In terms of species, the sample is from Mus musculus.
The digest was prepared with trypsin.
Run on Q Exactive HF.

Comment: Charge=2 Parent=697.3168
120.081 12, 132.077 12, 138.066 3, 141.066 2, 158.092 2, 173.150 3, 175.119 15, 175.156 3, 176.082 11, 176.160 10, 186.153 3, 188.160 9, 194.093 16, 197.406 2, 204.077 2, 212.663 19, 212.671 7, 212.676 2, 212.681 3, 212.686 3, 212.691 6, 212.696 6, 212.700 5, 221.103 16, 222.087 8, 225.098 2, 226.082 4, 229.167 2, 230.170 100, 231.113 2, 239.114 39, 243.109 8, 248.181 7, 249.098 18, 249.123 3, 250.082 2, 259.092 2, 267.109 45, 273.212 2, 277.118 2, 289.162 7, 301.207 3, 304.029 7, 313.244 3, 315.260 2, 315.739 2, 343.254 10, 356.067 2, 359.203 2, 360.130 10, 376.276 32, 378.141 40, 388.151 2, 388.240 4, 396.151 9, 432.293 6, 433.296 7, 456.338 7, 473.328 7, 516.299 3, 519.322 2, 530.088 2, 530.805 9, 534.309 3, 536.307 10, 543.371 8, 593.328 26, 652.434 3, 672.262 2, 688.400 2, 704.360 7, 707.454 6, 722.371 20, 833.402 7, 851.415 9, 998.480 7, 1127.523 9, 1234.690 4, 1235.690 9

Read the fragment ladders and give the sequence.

Precursor m/z = 697.3168, charge = 2+, neutral mass = 1392.619 Da.

In the y series, reading runs from the C-terminus and begins at water plus a proton (19.018):
y1 376.276: +357.258 = K(+229.16)
y2 536.307: +160.031 = C(+57.02)
y3 593.328: +57.021 = G
y4 722.371: +129.043 = E
y5 851.415: +129.044 = E
y6 998.480: +147.065 = F
y7 1127.523: +129.043 = E
Remaining mass between the last y ion and MH+: 266.10 = a gap (could be E + H, in either order)

Beginning at a proton (1.007), read the b ions from the N-terminus:
b2 267.109: +266.102 = a gap (could be E + H, in either order)
b3 396.151: +129.042 = E
b5 672.262: +276.111 = a gap (could be E + F, in either order)

Partial sequence: {266.102}EFEEGC[Carbamidomethyl]K[TMT6plex].

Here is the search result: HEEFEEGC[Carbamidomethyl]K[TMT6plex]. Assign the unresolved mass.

266.102: HE, 266.102 by calculation
The whole peptide comes to 1392.618 Da, against 1392.619 measured.

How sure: 0.99
Peak assignments: 120.081 imm. F, 230.170 cleaved tag, 239.114 a2+, 249.098 b2-H2O+, 249.123 int EF-CO, 259.092 int EE, 267.109 b2+, 277.118 int EF, 376.276 y1+, 378.141 b3-H2O+, 396.151 b3+, 536.307 y2+, 593.328 y3+, 672.262 b5+, 704.360 y4-H2O+, 722.371 y4+, 833.402 y5-H2O+, 851.415 y5+, 998.480 y6+, 1127.523 y7+